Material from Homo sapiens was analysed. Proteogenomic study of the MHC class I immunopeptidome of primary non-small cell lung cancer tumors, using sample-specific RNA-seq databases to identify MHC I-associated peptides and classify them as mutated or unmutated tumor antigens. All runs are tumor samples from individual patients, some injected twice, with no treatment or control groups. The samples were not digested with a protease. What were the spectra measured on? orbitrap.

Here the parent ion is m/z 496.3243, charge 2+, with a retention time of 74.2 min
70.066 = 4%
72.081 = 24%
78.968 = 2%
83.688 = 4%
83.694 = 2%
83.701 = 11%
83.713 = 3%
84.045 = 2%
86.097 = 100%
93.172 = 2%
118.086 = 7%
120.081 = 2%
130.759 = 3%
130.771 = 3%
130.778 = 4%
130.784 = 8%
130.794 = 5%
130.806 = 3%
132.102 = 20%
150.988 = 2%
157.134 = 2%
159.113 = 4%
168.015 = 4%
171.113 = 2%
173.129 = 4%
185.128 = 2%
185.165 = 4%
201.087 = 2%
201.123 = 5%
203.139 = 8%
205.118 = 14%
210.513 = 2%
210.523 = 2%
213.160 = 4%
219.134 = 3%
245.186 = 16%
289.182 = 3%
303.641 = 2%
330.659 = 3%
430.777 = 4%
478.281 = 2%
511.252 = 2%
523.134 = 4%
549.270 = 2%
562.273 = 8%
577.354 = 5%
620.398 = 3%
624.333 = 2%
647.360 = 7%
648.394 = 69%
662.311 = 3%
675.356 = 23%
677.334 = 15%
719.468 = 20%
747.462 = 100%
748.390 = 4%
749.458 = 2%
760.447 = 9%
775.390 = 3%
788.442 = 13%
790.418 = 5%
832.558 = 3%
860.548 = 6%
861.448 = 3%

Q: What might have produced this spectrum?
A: HRALVAVLL
Probability: 98%

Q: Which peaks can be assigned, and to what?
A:
72.081,immonium V
86.097,immonium L/I
132.102,y1
157.134,AL-CO internal
171.113,VA internal
185.128,AL internal
185.165,LV-CO internal
213.160,LV internal
245.186,y2
289.182,b5(2+)
430.777,b8(2+)
577.354,b5
620.398,a6
648.394,b6
719.468,a7
747.462,b7
860.548,b8